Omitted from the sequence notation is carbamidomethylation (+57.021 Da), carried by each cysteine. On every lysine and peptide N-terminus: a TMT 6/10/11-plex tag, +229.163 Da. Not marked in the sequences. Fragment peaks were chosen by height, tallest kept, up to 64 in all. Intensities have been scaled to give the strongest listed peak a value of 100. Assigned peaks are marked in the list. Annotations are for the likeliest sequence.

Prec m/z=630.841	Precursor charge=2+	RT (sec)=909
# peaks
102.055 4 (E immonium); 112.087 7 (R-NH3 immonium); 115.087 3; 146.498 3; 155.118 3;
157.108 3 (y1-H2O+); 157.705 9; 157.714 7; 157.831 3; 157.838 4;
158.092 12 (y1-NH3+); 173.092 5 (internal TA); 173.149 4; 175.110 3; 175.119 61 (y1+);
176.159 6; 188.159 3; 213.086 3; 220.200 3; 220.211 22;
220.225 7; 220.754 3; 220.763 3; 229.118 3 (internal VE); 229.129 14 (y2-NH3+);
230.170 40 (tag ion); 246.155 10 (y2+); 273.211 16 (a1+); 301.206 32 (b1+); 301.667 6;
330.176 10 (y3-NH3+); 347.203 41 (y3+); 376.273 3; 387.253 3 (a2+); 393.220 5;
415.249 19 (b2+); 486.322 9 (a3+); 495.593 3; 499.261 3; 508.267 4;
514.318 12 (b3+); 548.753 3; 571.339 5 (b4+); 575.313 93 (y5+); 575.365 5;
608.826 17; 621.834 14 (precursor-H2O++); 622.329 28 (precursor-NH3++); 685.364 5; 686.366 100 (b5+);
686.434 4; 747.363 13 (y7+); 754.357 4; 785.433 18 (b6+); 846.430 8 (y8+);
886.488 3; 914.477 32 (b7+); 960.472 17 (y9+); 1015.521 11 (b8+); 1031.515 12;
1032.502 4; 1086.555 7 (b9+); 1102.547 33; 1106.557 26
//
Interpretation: ANVGDVETAR [very strong, 99%]
Backbone bonds with an ion: 9 of 9 | Measured neutral mass: 1259.667 Da | Order taken from the database: none

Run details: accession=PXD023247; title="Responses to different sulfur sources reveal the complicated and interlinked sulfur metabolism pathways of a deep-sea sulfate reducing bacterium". The sample comes from Oceanidesulfovibrio marinus. Experimental condition: run type: fraction series; strain: CS1; material: cells. Cleavage enzyme: trypsin. Measured on Q Exactive Plus (HCD).